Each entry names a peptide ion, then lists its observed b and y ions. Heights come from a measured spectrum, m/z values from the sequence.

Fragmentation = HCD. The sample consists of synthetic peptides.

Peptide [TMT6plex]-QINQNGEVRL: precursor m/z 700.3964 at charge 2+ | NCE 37
- m=288.203 h=14 <y2>
- m=358.229 h=100 <b1>
- m=387.271 h=99 <y3>
- m=471.313 h=44 <b2>
- m=573.336 h=8 <y5>
- m=585.356 h=43 <b3>
- m=634.849 h=35 <b9^2>
- m=687.378 h=11 <y6>
- m=713.414 h=26 <b4>
- m=815.437 h=10 <y7>
- m=827.457 h=21 <b5>
- m=884.479 h=18 <b6>
- m=929.480 h=40 <y8>
- m=1013.521 h=59 <b7>
- m=1042.564 h=38 <y9>
- m=1112.590 h=17 <b8>

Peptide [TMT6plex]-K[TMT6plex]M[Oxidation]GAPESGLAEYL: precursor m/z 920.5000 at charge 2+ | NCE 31
- m=132.102 h=5 <y1>
- m=295.165 h=24 <y2>
- m=424.208 h=1 <y3>
- m=495.245 h=1 <y4>
- m=544.812 h=16 <b6^2>
- m=587.428 h=7 <b1>
- m=588.328 h=9 <b7^2>
- m=608.329 h=1 <y5>
- m=616.839 h=35 <b8^2>
- m=673.381 h=58 <b9^2>
- m=708.900 h=67 <b10^2>
- m=734.464 h=1 <b2>
- m=773.421 h=100 <b11^2>
- m=791.485 h=2 <b3>
- m=854.953 h=21 <b12^2>
- m=862.522 h=11 <b4>
- m=978.478 h=4 <y9>
- m=1088.617 h=2 <b6>
- m=1175.649 h=1 <b7>
- m=1232.671 h=2 <b8>
- m=1345.755 h=2 <b9>
- m=1416.792 h=2 <b10>
- m=1545.835 h=1 <b11>

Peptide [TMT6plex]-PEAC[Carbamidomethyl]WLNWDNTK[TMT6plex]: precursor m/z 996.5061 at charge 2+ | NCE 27
- m=327.223 h=1 <b1>
- m=376.276 h=29 <y1>
- m=456.266 h=41 <b2>
- m=477.323 h=17 <y2>
- m=527.303 h=27 <b3>
- m=591.366 h=100 <y3>
- m=687.333 h=23 <b4>
- m=706.393 h=21 <y4>
- m=873.413 h=19 <b5>
- m=892.473 h=18 <y5>
- m=986.497 h=32 <b6>
- m=1006.516 h=34 <y6>
- m=1100.540 h=15 <b7>
- m=1119.600 h=14 <y7>
- m=1286.619 h=7 <b8>
- m=1305.679 h=10 <y8>
- m=1401.646 h=29 <b9>
- m=1465.710 h=8 <y9>
- m=1515.689 h=4 <b10>
- m=1536.747 h=7 <y10>
- m=1616.736 h=1 <b11>

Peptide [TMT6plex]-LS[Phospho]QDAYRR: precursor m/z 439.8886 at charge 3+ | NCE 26
- m=175.119 h=8 <y1>
- m=247.645 h=2 <y3^2>
- m=283.164 h=100 <y4^2>
- m=340.677 h=4 <y5^2>
- m=343.254 h=2 <b1>
- m=404.707 h=19 <y6^2>
- m=494.283 h=2 <y3>
- m=510.253 h=1 <b2>
- m=565.320 h=1 <y4>
- m=572.273 h=2 <b7^2>
- m=753.338 h=4 <b4>

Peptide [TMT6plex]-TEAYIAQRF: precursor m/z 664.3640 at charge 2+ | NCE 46
- m=166.086 h=6 <y1>
- m=322.187 h=7 <y2>
- m=331.218 h=13 <b1>
- m=450.246 h=5 <y3>
- m=460.260 h=50 <b2>
- m=521.283 h=4 <y4>
- m=531.298 h=99 <b3>
- m=634.367 h=3 <y5>
- m=694.361 h=100 <b4>
- m=797.430 h=4 <y6>
- m=807.445 h=28 <b5>
- m=868.468 h=12 <y7>
- m=878.482 h=9 <b6>
- m=997.510 h=4 <y8>

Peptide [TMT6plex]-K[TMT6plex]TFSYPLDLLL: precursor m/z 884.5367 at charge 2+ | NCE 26
- m=245.186 h=3 <y2>
- m=543.323 h=7 <b5^2>
- m=591.850 h=1 <b6^2>
- m=648.392 h=8 <b7^2>
- m=683.434 h=6 <y6>
- m=705.905 h=71 <b8^2>
- m=762.447 h=100 <b9^2>
- m=818.989 h=86 <b10^2>
- m=835.544 h=1 <b3>
- m=922.576 h=2 <b4>
- m=1085.640 h=8 <b5>
- m=1295.776 h=1 <b7>
- m=1410.803 h=1 <b8>

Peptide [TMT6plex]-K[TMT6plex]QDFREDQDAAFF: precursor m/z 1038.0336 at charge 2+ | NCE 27
- m=313.155 h=4 <y2>
- m=587.428 h=6 <b1>
- m=631.867 h=4 <b6^2>
- m=689.380 h=58 <b7^2>
- m=698.314 h=4 <y6>
- m=715.487 h=2 <b2>
- m=753.409 h=6 <b8^2>
- m=810.923 h=100 <b9^2>
- m=830.514 h=60 <b3>
- m=846.441 h=17 <b10^2>
- m=881.960 h=35 <b11^2>
- m=955.494 h=39 <b12^2>
- m=977.582 h=1 <b4>
- m=1098.485 h=1 <y9>
- m=1245.553 h=32 <y10>
- m=1360.580 h=2 <y11>
- m=1377.753 h=4 <b7>
- m=1488.639 h=1 <y12>

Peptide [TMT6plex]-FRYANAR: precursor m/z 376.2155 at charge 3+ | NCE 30
- m=175.119 h=100 <y1>
- m=246.156 h=20 <y2>
- m=348.705 h=8 <b3^2>
- m=360.199 h=31 <y3>
- m=375.704 h=9 <y6^2>
- m=384.224 h=14 <b4^2>
- m=431.236 h=69 <y4>
- m=441.245 h=99 <b5^2>
- m=476.764 h=46 <b6^2>
- m=594.299 h=7 <y5>
- m=881.483 h=3 <b5>

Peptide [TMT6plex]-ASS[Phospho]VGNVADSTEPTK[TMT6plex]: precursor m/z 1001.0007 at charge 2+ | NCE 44
- m=301.207 h=70 <b1>
- m=376.276 h=81 <y1>
- m=388.239 h=33 <b2>
- m=477.323 h=18 <y2>
- m=574.376 h=100 <y3>
- m=703.419 h=10 <y4>
- m=804.466 h=4 <y5>
- m=825.371 h=2 <b6>
- m=891.498 h=12 <y6>
- m=1006.525 h=3 <y7>
- m=1077.562 h=4 <y8>

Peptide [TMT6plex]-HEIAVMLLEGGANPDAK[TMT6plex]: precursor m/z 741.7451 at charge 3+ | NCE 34
- m=305.182 h=3 <b3^2>
- m=330.200 h=33 <y4^2>
- m=340.700 h=26 <b4^2>
- m=367.229 h=4 <b1>
- m=376.276 h=16 <y1>
- m=387.221 h=5 <y5^2>
- m=390.234 h=84 <b5^2>
- m=447.313 h=56 <y2>
- m=455.755 h=89 <b6^2>
- m=496.272 h=8 <b2>
- m=512.297 h=53 <b7^2>
- m=562.340 h=15 <y3>
- m=568.839 h=12 <b8^2>
- m=609.356 h=10 <b3>
- m=633.360 h=9 <b9^2>
- m=659.393 h=100 <y4>
- m=661.871 h=8 <b10^2>
- m=680.393 h=24 <b4>
- m=690.381 h=4 <b11^2>
- m=772.421 h=1 <y13^2>
- m=773.435 h=21 <y5>
- m=779.461 h=45 <b5>
- m=844.473 h=5 <y6>
- m=901.494 h=7 <y7>
- m=910.502 h=39 <b6>
- m=958.516 h=17 <y8>
- m=1023.586 h=26 <b7>
- m=1087.558 h=9 <y9>
- m=1136.670 h=7 <b8>
- m=1200.642 h=2 <y10>
- m=1265.713 h=4 <b9>
- m=1322.734 h=1 <b10>

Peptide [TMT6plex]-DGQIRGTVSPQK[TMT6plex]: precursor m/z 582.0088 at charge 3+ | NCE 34
- m=301.197 h=48 <y3^2>
- m=344.713 h=21 <y4^2>
- m=345.197 h=33 <b1>
- m=376.276 h=38 <y1>
- m=400.235 h=46 <b5^2>
- m=402.219 h=4 <b2>
- m=428.746 h=4 <b6^2>
- m=479.269 h=8 <b7^2>
- m=504.334 h=17 <y2>
- m=528.804 h=15 <b8^2>
- m=530.277 h=25 <b3>
- m=551.333 h=4 <y8^2>
- m=572.320 h=71 <b9^2>
- m=601.387 h=100 <y3>
- m=607.875 h=4 <y9^2>
- m=643.361 h=21 <b4>
- m=684.875 h=15 <b11^2>
- m=688.419 h=46 <y4>
- m=700.415 h=75 <y11^2>
- m=787.488 h=15 <y5>
- m=945.557 h=17 <y7>

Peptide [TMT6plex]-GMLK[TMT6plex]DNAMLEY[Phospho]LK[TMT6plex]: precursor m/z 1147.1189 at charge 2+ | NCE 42
- m=287.192 h=40 <b1>
- m=376.276 h=100 <y1>
- m=418.232 h=61 <b2>
- m=489.360 h=37 <y2>
- m=531.316 h=26 <b3>
- m=559.326 h=10 <b6^2>
- m=594.844 h=27 <b7^2>
- m=660.364 h=27 <b8^2>
- m=716.906 h=9 <b9^2>
- m=732.389 h=19 <y3>
- m=781.428 h=22 <b10^2>
- m=861.432 h=9 <y4>
- m=888.574 h=25 <b4>
- m=974.516 h=11 <y5>
- m=1003.601 h=60 <b5>
- m=1117.644 h=24 <b6>
- m=1188.681 h=20 <b7>
- m=1319.722 h=9 <b8>

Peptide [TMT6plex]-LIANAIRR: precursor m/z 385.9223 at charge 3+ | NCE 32
- m=166.114 h=3 <y2^2>
- m=175.119 h=89 <y1>
- m=222.656 h=5 <y3^2>
- m=258.174 h=13 <y4^2>
- m=315.196 h=13 <y5^2>
- m=331.220 h=9 <y2>
- m=343.254 h=82 <b1>
- m=350.714 h=12 <y6^2>
- m=407.256 h=36 <y7^2>
- m=444.304 h=9 <y3>
- m=456.338 h=100 <b2>
- m=491.324 h=23 <b7^2>
- m=515.341 h=9 <y4>
- m=527.375 h=63 <b3>
- m=629.384 h=8 <y5>
- m=641.418 h=43 <b4>
- m=700.421 h=12 <y6>
- m=712.456 h=21 <b5>
- m=813.505 h=6 <y7>
- m=825.540 h=6 <b6>

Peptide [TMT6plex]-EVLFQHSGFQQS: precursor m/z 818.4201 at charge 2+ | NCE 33
- m=106.050 h=1 <y1>
- m=234.108 h=11 <y2>
- m=359.213 h=23 <b1>
- m=362.167 h=7 <y3>
- m=458.281 h=28 <b2>
- m=492.279 h=37 <b6^2>
- m=509.235 h=1 <y4>
- m=535.795 h=46 <b7^2>
- m=564.306 h=54 <b8^2>
- m=566.257 h=1 <y5>
- m=571.365 h=49 <b3>
- m=637.840 h=51 <b9^2>
- m=653.289 h=4 <y6>
- m=701.869 h=80 <b10^2>
- m=718.434 h=47 <b4>
- m=765.899 h=36 <b11^2>
- m=790.348 h=16 <y7>
- m=846.492 h=100 <b5>
- m=918.406 h=1 <y8>
- m=983.551 h=26 <b6>
- m=1065.475 h=2 <y9>
- m=1070.583 h=10 <b7>
- m=1127.605 h=6 <b8>
- m=1178.559 h=2 <y10>
- m=1274.673 h=7 <b9>
- m=1277.627 h=2 <y11>
- m=1402.732 h=2 <b10>